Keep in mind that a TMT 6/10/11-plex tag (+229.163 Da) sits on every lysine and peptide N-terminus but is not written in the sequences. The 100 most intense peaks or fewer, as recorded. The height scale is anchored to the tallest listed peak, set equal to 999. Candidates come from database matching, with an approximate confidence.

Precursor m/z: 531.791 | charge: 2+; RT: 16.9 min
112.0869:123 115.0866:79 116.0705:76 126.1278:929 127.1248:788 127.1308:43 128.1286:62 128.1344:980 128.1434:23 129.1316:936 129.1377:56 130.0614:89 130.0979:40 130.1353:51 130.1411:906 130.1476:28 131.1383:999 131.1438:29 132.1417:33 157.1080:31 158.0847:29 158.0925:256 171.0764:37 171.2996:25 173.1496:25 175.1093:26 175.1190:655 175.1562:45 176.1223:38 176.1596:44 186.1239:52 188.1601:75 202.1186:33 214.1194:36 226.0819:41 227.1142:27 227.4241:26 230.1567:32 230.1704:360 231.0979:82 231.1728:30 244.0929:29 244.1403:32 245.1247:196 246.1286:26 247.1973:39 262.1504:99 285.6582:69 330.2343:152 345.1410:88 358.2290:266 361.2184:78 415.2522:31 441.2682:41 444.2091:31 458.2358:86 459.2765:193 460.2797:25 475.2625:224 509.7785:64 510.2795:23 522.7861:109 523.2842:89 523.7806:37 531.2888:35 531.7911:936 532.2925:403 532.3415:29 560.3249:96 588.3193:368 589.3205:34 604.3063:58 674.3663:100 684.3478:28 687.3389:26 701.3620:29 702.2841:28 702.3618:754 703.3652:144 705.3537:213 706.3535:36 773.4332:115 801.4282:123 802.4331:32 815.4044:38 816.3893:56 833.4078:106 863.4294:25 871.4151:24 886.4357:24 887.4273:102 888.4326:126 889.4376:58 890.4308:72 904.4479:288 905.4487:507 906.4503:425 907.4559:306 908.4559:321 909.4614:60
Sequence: QTENVSR
Assignment confidence: almost certain
Alternatives: -
Modified residues: only the fixed ones
Formula: C40[13C]4H76N13[15N]O16
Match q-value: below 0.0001
From protein: Microtubule-associated protein 1S (MAP1S, Q66K74)
Neutral mass: 1061.567 Da
Labelled peaks: 112.0869 [imm(R-NH3)]; 126.1278 [reporter ion]; 127.1248 [reporter ion]; 127.1308 [reporter ion]; 128.1286 [reporter ion]; 128.1344 [reporter ion]; 129.1316 [reporter ion]; 129.1377 [reporter ion]; 130.1353 [reporter ion]; 130.1411 [reporter ion]; 130.1476 [reporter ion]; 131.1383 [reporter ion]; 131.1438 [reporter ion]; 132.1417 [reporter ion 13C]; 157.1080 [y1-H2O]; 158.0925 [y1-NH3]; 175.1190 [y1]; 176.1223 [y1 13C]; 186.1239 [int NV-CO]; 214.1194 [int NV]; 226.0819 [int EN-H2O]; 230.1704 [tag ion]; 231.0979 [int TE]; 231.1728 [tag ion 13C]; 244.0929 [int EN]; 244.1403 [y2-H2O]; 245.1247 [y2-NH3]; 246.1286 [y2-NH3 13C]; 262.1504 [y2]; 330.2343 [a1]; 345.1410 [int TEN]; 358.2290 [b1]; 361.2184 [y3]; 441.2682 [b2-H2O]; 444.2091 [int TENV]; 458.2358 [y4-NH3]; 459.2765 [b2]; 460.2797 [b2 13C]; 475.2625 [y4]; 522.7861 [p-H2O^2]; 523.2842 [p-H2O^2 13C]; 531.7911 [p^2]; 532.2925 [p^2 13C]; 560.3249 [a3]; 588.3193 [b3]; 589.3205 [b3 13C]; 604.3063 [y5]; 674.3663 [a4]; 684.3478 [b4-H2O]; 687.3389 [y6-H2O]; 702.3618 [b4]; 703.3652 [b4 13C]; 705.3537 [y6]; 706.3535 [y6 13C]; 773.4332 [a5]; 801.4282 [b5]; 802.4331 [b5 13C]

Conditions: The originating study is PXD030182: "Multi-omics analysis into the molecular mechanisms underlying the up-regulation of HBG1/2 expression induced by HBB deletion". The sample originates from Homo sapiens. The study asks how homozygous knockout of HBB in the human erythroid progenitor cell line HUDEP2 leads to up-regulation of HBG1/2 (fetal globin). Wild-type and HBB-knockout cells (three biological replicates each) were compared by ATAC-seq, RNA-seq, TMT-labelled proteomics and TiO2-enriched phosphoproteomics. Experimental condition: strain: HUDEP2; material: cells; mixed conditions: wild type and HBB knockout. Digested with trypsin. The measurements used LTQ Orbitrap as the mass spectrometer and HCD for fragmentation.